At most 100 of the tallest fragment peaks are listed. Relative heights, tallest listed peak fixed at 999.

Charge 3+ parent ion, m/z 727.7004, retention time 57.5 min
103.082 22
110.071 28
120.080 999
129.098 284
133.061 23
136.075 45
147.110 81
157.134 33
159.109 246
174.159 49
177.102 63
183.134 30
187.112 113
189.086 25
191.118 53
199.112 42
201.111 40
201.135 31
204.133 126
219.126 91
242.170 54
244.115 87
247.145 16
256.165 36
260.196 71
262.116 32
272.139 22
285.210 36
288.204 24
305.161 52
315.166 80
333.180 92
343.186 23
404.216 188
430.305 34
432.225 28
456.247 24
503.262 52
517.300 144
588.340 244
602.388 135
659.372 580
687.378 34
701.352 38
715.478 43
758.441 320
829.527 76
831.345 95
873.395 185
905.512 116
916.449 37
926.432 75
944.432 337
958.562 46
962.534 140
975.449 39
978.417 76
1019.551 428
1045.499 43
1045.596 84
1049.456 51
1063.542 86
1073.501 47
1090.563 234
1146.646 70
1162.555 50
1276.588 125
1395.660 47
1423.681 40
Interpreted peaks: 204.133: y2 +GK | 333.180: y3 +E | 404.216: y4 +A | 517.300: y5 +L | 588.340: y6 +A | 659.372: y7 +A | 758.441: y8 +V | 905.512: y9 +F | 962.534: y10 +G | 1019.551: y11 +G | 701.352: b7 | 873.395: b9 +GD | 944.432: b10 +A | 1162.555: b12 +FA | 1276.588: b14 +GG | 315.166: y3-18 | 926.432: b10-18 | 1073.501: b11-18 | 916.449: b20-17^2+ | 247.145: internal FV | 256.165: internal AAL | 120.080: immonium F
Rank 1: IKDTN[+0.9840]GAGDAFAGGFVAALAEGK
Assignment confidence: probable, 90%
Formula: C96H149N25O33 | Error: +2.0 ppm | Explained intensity: 59% | Bond coverage: 13 of 22 | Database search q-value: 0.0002 | Stretches of unproven order: I1-A7, G8-D9, F11-A12, G22-K23

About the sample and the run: Protein cleavage by trypsin.